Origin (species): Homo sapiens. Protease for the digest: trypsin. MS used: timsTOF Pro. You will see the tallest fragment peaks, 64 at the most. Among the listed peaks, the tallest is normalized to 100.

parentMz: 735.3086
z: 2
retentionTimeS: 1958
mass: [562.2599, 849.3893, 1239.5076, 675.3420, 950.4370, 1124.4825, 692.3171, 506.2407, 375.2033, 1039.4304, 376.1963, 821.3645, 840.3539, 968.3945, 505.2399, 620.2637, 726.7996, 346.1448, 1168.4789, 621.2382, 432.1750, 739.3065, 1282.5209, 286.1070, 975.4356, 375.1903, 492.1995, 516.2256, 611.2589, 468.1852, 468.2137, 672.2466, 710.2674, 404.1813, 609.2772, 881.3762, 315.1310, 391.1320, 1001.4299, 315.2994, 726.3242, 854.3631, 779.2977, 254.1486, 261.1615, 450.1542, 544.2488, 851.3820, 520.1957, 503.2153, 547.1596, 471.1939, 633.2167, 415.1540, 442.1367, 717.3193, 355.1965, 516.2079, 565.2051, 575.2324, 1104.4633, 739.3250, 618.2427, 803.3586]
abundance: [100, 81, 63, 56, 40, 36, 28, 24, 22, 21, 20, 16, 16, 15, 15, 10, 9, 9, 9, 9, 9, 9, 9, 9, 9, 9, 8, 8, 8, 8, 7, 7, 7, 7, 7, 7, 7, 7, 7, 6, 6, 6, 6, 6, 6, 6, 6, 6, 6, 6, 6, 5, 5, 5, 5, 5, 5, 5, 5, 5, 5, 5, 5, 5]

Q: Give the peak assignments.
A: 376.1963 (y4) | 505.2399 (y5) | 562.2599 (y6) | 675.3420 (y7) | 849.3893 (y8) | 950.4370 (y9) | 1124.4825 (y10) | 1239.5076 (y11) | 620.2637 (y11 2+) | 346.1448 (b3) | 520.1957 (b4) | 621.2382 (b5) | 544.2488 (y6-H2O) | 611.2589 (y11-H2O 2+) | 492.1995 (a4) | 726.7996 (p-NH3 2+) | 391.1320 (internal DC[Propionamide]T)

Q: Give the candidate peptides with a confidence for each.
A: MVDC[Propionamide]TC[Propionamide]LGEGSGR [99%]